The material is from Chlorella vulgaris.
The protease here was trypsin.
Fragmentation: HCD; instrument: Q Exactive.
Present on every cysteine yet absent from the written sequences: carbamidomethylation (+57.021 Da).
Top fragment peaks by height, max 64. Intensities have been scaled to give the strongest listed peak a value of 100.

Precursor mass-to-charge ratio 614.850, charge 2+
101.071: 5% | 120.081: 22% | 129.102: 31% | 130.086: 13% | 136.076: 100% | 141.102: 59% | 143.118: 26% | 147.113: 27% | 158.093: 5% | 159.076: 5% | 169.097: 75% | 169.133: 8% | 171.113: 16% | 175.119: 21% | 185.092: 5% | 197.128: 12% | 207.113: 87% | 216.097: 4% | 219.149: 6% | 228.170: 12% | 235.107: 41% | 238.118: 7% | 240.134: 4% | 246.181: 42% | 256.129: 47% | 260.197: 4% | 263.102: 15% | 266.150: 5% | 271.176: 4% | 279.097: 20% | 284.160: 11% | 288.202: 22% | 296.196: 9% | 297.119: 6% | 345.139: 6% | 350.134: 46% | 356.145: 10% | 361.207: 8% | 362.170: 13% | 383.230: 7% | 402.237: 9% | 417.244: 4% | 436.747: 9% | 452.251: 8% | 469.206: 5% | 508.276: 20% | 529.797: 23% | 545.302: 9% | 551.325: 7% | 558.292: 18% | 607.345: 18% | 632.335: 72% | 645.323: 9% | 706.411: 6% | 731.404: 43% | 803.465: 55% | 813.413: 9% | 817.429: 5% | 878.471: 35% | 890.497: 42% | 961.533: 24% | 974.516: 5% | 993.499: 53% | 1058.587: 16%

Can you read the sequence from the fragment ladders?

Precursor (2+) at m/z 614.850: neutral mass 1227.685 Da.

y series from the C-terminal end, starting value H2O + H+ (19.018):
y1 147.113: +128.095 = K
y2 246.181: +99.068 = V
y3 361.207: +115.026 = D
y4 508.276: +147.069 = F
y5 607.345: +99.069 = V
y6 706.411: +99.066 = V
y7 803.465: +97.054 = P
y8 890.497: +87.032 = S
y9 961.533: +71.036 = A
y10 1058.587: +97.054 = P
What is left from the last y ion to MH+: 170.11 = a gap that may be A + V, or G + L/I (this step gives no order)

The steps fix [170.11 Da]PASPVVFDVK, where a mass stands for residues that they leave open.

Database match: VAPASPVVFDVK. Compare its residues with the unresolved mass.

VA accounts for the 170.11 gap (calc. 170.106).
The peptide's calculated mass is 1227.686 Da.

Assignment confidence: very high, 99%
Identified fragments: imm. F 120.081, y1-H2O+ 129.102, y1-NH3+ 130.086, a2+ 143.118, y1+ 147.113, b2+ 171.113, y2-H2O+ 228.170, internal-PAS-H2O 238.118, internal-APA 240.134, y2+ 246.181, internal-PAS 256.129, internal-SPV-H2O 266.150, internal-SPV 284.160, internal-PVV 296.196, y3+ 361.207, internal-VFD 362.170, internal-SPVV 383.230, y7++ 402.237, y8-H2O++ 436.747, internal-PASPV 452.251, y4+ 508.276, y10++ 529.797, internal-PVVFD 558.292, y5+ 607.345, y6+ 706.411, y7+ 803.465, y8+ 890.497, y9+ 961.533, y10+ 1058.587
Another precursor seems to contribute: AYDFVSQEIR/2 at m/z 614.30, with y1+ 175.119, b2+ 235.107, y2+ 288.202, b3+ 350.134, y3+ 417.244, y4+ 545.302, y5+ 632.335, y6+ 731.404, y7+ 878.471, y8+ 993.499